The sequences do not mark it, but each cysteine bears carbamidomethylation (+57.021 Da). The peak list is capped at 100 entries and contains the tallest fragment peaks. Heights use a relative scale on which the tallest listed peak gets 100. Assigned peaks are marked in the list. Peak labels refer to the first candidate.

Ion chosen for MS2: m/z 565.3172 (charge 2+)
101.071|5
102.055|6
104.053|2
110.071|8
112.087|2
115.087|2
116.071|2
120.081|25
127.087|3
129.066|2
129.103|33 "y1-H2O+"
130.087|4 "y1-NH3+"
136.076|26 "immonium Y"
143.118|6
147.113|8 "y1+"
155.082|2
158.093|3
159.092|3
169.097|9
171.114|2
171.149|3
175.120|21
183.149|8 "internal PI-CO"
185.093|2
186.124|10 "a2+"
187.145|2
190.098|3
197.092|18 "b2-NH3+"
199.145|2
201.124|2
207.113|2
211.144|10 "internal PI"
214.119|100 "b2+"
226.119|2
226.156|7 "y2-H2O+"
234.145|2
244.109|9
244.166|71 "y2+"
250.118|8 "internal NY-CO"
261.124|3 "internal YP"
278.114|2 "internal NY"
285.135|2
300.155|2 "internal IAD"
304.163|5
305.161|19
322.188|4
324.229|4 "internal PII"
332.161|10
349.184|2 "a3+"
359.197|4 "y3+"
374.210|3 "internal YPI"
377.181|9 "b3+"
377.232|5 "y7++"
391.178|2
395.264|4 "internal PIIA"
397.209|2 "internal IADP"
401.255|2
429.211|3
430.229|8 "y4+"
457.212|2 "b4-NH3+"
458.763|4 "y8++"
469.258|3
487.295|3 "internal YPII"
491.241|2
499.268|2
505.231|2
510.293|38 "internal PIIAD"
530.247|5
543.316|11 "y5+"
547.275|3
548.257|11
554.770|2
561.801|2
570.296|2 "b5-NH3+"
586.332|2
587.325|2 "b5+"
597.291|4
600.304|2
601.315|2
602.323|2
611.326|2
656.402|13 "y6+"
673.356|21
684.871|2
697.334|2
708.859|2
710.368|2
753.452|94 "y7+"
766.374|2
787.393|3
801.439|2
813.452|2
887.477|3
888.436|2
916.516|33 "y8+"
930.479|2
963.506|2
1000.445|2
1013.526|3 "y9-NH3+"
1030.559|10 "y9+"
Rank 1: VNYPIIADPK (confidence 0.99)
Formula: C53H84N12O15 | Precursor mass error: +1.7 ppm | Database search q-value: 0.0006

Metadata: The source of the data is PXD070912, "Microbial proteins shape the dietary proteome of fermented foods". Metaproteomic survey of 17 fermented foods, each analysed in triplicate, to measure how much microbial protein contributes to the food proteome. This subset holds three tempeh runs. Sample conditions: material: tempeh; extract: SDS lysate, S-Trap tryptic peptides. Protein digestion was performed with trypsin. Instrument: Orbitrap Exploris 480; fragmentation: HCD.